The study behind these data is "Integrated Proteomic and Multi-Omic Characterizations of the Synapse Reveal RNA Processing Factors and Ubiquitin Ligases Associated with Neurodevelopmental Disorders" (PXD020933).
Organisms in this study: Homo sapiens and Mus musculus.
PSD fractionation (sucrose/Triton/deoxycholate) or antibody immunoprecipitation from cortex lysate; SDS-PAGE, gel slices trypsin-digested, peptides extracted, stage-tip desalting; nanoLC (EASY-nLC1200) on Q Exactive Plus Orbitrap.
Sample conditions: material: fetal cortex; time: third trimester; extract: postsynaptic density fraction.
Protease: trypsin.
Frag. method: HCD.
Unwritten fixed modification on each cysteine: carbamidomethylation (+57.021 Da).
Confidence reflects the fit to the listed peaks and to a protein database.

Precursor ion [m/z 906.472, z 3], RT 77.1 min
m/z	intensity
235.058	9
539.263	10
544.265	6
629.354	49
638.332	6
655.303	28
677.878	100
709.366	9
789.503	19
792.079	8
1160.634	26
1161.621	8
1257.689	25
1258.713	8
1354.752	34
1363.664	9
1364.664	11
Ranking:
* VAPSPWAPSSPTGQPPPGAQSSVVIFR (confidence 60%)
Precursor neutral mass: 2716.394 Da
Explained peaks: 677.878 (y13++); 629.354 (y12++); 1354.752 (y13); 1160.634 (y11); 1257.689 (y12); 1364.664 (b14 13C); 539.263 (int(PSPWA)); 709.366 (b7); 1363.664 (b14); 638.332 (b6)